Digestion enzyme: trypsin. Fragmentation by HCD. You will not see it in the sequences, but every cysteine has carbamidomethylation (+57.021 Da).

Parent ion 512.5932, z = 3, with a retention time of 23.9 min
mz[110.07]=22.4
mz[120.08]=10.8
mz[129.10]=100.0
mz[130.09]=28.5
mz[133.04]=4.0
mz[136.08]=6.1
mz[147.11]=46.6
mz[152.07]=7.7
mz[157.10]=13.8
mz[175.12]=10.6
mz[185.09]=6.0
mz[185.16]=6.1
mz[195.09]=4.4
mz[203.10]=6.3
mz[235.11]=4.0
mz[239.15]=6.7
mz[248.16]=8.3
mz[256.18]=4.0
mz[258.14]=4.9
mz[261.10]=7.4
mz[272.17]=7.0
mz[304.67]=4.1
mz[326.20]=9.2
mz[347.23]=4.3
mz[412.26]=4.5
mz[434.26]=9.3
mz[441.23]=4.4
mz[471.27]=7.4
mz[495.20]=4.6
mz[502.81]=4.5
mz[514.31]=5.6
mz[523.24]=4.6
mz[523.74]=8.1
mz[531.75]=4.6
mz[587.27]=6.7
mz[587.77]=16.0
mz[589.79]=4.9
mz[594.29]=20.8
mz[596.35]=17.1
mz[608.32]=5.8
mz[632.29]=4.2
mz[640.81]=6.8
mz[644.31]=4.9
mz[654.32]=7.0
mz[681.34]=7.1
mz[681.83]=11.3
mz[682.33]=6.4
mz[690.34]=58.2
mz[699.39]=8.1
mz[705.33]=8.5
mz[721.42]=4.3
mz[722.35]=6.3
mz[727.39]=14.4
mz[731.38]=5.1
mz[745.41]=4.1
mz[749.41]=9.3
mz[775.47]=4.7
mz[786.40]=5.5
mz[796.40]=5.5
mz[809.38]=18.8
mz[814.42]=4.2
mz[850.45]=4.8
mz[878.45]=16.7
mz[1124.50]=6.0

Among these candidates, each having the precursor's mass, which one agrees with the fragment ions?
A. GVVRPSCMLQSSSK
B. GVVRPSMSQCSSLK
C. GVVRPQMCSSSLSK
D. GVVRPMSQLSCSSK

Answer: B

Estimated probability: 0.99
Annotation:
- 129.10: a2
- 130.09: y1-NH3
- 133.04: Imm-C(cam)
- 147.11: y1
- 157.10: b2
- 185.09: int. PS
- 256.18: int. VR
- 347.23: y3
- 412.26: b4
- 434.26: y4
- 594.29: y5
- 596.35: b6
- 632.29: y11-NH3++
- 640.81: y11++
- 681.34: y12-H2O++
- 681.83: y12-NH3++
- 690.34: y12++
- 699.39: a7
- 705.33: y6-NH3
- 722.35: y6
- 727.39: b7
- 796.40: b8-H2O
- 809.38: y7
- 814.42: b8
- 1124.50: y10